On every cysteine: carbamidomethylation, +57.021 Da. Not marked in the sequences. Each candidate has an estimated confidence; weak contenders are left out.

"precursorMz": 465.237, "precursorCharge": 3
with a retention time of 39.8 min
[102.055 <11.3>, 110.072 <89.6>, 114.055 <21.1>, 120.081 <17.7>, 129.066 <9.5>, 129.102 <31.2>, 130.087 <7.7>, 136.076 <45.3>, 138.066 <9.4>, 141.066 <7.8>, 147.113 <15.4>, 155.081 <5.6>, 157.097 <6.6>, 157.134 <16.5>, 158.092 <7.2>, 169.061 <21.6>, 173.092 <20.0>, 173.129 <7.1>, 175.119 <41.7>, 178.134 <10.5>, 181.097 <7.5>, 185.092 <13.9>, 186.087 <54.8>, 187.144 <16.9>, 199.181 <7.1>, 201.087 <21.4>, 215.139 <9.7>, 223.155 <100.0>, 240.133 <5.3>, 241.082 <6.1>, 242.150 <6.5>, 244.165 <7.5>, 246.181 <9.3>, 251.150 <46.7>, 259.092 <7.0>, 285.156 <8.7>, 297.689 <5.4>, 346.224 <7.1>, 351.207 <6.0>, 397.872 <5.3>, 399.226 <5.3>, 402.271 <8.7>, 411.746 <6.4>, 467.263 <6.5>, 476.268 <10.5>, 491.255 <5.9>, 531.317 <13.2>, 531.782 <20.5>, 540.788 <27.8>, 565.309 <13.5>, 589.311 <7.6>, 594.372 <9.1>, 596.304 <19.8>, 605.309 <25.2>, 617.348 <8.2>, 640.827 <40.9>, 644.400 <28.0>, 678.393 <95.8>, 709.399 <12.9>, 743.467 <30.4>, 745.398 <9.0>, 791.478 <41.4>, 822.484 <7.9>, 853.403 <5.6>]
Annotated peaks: y1 +R at 175.119 | y4 +KYK at 594.372 | y4^2 at 297.689 | y5 +D at 709.399 | y6 +L at 822.484 | y6^2 at 411.746 | y7^2 +E at 476.268 | y8^2 +E at 540.788 | y9^2 +E at 605.309 | y10^2 +A at 640.827 | b1 +[Acetyl]-A at 114.055 | b2 +A at 185.092 | y1-NH3 at 158.092 | y7-H2O^2 at 467.263 | y8-H2O^2 at 531.782 | y9-H2O^2 at 596.304 | a2 at 157.097 | imm. E at 102.055 | imm. Y at 136.076
Possible identities:
#1 [Acetyl]-AAEEELDKYKR (confidence 99%)
Calculated mass: 1392.6885 Da
Explained intensity: 28%
Protein match: Uncharacterized protein (Esi_0035_0125, D7FYX2)
Protein positions: 2-12
Measured neutral mass: 1392.689 Da

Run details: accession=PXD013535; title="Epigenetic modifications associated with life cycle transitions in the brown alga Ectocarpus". The sample was taken from Ectocarpus siliculosus. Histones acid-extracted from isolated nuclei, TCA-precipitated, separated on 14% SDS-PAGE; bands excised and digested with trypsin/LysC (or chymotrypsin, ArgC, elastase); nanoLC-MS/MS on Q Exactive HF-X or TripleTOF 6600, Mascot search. Conditions of this sample: strain: Ec32; material: histones from isolated nuclei; extract: acid-extracted histones, SDS-PAGE gel band, protease digest. Protein digestion was performed with trypsin. Instrument: Q Exactive HF-X (fragmentation by HCD).